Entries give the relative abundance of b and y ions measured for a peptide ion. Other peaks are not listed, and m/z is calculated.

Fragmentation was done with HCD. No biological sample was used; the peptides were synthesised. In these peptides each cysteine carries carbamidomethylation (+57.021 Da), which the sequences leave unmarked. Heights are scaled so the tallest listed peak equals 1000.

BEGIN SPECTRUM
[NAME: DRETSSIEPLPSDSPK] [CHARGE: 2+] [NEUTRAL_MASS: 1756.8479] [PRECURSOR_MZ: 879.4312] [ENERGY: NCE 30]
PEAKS
147.113 <68> <y1>
244.166 <651> <y2>
272.135 <18> <b2>
331.198 <615> <y3>
401.178 <23> <b3>
446.225 <66> <y4>
502.226 <25> <b4>
508.238 <28> <b9++>
533.257 <18> <y5>
630.309 <961> <y6>
676.290 <28> <b6>
743.393 <23> <y7>
789.374 <170> <b7>
821.918 <1000> <y15++>
840.446 <643> <y8>
918.416 <780> <b8>
969.489 <148> <y9>
1015.469 <19> <b9>
1082.573 <51> <y10>
1128.553 <904> <b10>
1169.605 <55> <y11>
1256.637 <52> <y12>
1312.638 <81> <b12>
1357.685 <23> <y13>
1427.665 <528> <b13>
1486.727 <63> <y14>
1514.697 <321> <b14>
END SPECTRUM

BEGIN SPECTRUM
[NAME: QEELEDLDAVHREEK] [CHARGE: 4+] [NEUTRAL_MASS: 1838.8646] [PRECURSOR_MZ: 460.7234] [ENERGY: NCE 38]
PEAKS
147.113 <668> <y1>
258.108 <325> <b2>
349.683 <552> <y5++>
387.151 <543> <b3>
399.217 <283> <y6++>
434.735 <245> <y7++>
492.249 <454> <y8++>
500.235 <70> <b4>
561.299 <301> <y4>
698.358 <1000> <y5>
797.426 <213> <y6>
868.464 <112> <y7>
983.490 <202> <y8>
END SPECTRUM

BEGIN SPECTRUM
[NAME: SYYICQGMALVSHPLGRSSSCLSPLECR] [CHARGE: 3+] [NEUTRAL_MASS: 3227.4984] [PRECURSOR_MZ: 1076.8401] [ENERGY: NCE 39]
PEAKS
175.119 <578> <y1>
251.103 <1000> <b2>
335.150 <517> <y2>
414.166 <661> <b3>
674.329 <146> <y5>
761.361 <160> <y6>
859.919 <422> <y15++>
928.449 <153> <y16++>
1078.041 <197> <y19++>
1113.560 <218> <y20++>
1207.590 <177> <y22++>
1295.572 <177> <y11>
END SPECTRUM

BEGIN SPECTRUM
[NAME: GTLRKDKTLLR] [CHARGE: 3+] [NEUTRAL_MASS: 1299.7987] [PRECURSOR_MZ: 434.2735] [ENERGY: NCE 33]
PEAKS
159.076 <126> <b2>
175.119 <1000> <y1>
201.147 <20> <y3++>
288.203 <276> <y2>
315.719 <45> <y5++>
336.195 <101> <b6++>
400.243 <259> <b7++>
401.287 <542> <y3>
437.279 <29> <y7++>
450.767 <42> <b8++>
502.335 <846> <y4>
507.309 <78> <b9++>
515.330 <101> <y8++>
556.357 <102> <b5>
571.872 <413> <y9++>
622.396 <45> <y10++>
630.430 <125> <y5>
671.383 <273> <b6>
745.457 <25> <y6>
799.478 <65> <b7>
873.552 <35> <y7>
END SPECTRUM

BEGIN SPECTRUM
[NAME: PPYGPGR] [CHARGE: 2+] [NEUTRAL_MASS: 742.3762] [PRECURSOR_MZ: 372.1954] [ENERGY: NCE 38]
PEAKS
175.119 <469> <y1>
232.140 <99> <y2>
323.669 <151> <y6++>
329.193 <203> <y3>
386.215 <821> <y4>
549.278 <1000> <y5>
646.331 <867> <y6>
END SPECTRUM

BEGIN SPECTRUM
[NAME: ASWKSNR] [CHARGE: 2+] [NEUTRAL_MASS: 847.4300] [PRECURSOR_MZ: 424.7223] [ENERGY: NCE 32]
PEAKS
159.076 <84> <b2>
175.119 <247> <y1>
252.648 <78> <y4++>
289.162 <29> <y2>
345.688 <226> <y5++>
376.194 <858> <y3>
389.204 <331> <y6++>
504.289 <1000> <y4>
690.368 <396> <y5>
777.400 <86> <y6>
END SPECTRUM

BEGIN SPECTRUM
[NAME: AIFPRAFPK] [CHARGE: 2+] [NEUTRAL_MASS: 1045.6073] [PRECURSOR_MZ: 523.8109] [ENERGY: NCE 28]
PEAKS
147.113 <106> <y1>
185.128 <522> <b2>
244.166 <576> <y2>
332.197 <72> <b3>
358.216 <150> <y6++>
391.234 <27> <y3>
402.232 <25> <b7++>
431.750 <1000> <y7++>
450.758 <19> <b8++>
488.292 <175> <y8++>
585.351 <19> <b5>
618.372 <29> <y5>
656.388 <60> <b6>
715.425 <853> <y6>
803.456 <730> <b7>
862.493 <855> <y7>
END SPECTRUM

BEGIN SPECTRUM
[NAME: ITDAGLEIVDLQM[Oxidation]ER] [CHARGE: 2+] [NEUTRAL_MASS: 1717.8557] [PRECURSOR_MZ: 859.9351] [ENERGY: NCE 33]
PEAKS
175.119 <282> <y1>
215.139 <406> <b2>
304.162 <115> <y2>
330.166 <625> <b3>
401.203 <136> <b4>
451.197 <195> <y3>
458.225 <715> <b5>
510.263 <15> <y8++>
571.309 <205> <b6>
579.255 <276> <y4>
692.340 <621> <y5>
700.351 <293> <b7>
807.367 <741> <y6>
813.435 <62> <b8>
906.435 <1000> <y7>
1019.519 <760> <y8>
1027.531 <14> <b10>
1148.562 <821> <y9>
1261.646 <195> <y10>
1318.667 <380> <y11>
1389.704 <121> <y12>
1504.731 <124> <y13>
1605.779 <31> <y14>
END SPECTRUM

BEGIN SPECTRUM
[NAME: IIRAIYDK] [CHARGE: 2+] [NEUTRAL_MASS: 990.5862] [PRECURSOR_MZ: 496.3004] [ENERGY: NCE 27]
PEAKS
147.113 <749> <y1>
227.175 <34> <b2>
262.140 <220> <y2>
425.203 <123> <y3>
567.398 <291> <b5>
730.461 <473> <b6>
765.425 <60> <y6>
845.488 <1000> <b7>
END SPECTRUM